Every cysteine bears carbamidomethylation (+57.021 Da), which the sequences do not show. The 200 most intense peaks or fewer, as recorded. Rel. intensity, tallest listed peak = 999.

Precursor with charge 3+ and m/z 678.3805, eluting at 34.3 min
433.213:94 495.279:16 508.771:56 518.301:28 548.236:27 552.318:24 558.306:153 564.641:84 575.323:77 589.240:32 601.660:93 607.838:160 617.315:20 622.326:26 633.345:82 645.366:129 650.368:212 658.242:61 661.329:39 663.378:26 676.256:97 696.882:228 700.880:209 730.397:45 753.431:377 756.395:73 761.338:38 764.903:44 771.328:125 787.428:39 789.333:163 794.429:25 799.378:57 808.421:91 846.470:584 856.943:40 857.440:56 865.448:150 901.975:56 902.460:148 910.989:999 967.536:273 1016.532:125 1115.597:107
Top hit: VLEWLKDRAEIQYITR [0.90]
Calculated mass: 2032.1106 Da
Mass error: +4.5 ppm
Intensity explained: 47%
Bond coverage: 7 of 15
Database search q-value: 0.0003
Labelled peaks: 518.301: int IQYI, 552.318: y4, 575.323: y9 2+, 696.882: y11 2+, 753.431: y12 2+, 846.470: y13 2+, 901.975: y14-H2O 2+, 910.989: y14 2+, 967.536: y15 2+

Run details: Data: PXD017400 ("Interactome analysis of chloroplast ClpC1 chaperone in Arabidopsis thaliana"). Sample species: Arabidopsis thaliana. Sample conditions: material: rosette leaf, StrepTactin affinity eluate. Proteins were subjected to digestion with trypsin. Spectrometer: Q Exactive.